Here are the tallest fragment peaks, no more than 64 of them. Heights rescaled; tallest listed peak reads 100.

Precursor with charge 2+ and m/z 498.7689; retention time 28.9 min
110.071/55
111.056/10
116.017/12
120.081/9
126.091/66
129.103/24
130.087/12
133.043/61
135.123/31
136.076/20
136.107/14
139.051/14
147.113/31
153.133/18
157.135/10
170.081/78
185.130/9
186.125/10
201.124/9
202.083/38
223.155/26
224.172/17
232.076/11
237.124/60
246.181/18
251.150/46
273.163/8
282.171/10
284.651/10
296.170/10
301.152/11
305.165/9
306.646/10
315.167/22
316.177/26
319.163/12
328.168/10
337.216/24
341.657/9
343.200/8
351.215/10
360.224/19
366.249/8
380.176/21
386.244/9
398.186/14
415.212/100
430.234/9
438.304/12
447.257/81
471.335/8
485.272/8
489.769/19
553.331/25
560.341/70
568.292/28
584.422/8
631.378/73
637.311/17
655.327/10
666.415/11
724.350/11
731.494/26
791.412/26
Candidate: QSDLDTLAK(+6.02)
Match probability: 0.85
Close rivals: none of these - 0.15
Modified residues: a heavy SILAC label on K9
Formula: C35[13C]6H71N11O17
Theoretical neutral mass: 995.5231 Da
Precursor error: +0.2 ppm
Share of listed intensity explained: 10%
Backbone bonds with an ion: 5 of 8
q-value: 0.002
Protein: Ornithine transcarbamylase, mitochondrial (Otc, P11725)
Residues: 145-153
Taxon: Mus musculus
Order not fixed by the main ion series: Q1-D3, T6-L7
Fragment ions: 153.13 (y1+); 224.17 (y2+); 438.30 (y4+); 553.33 (y5+); 666.42 (y6+); 135.12 (y1-H2O+); 136.11 (y1-NH3+); 489.77 (p-H2O++)

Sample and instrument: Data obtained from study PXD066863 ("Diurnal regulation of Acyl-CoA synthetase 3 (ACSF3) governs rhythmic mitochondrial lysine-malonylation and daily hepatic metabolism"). In terms of species, the sample is from Mus musculus. Sample details: material: liver; genotype: Acsf3 knockdown (sh-Acsf3); time: 21 hour; extract: anti-malonyl-lysine antibody enrichment; spike-in: heavy SILAC liver reference mix. Protease used: trypsin. Instrument and fragmentation method: Orbitrap Exploris 480, HCD.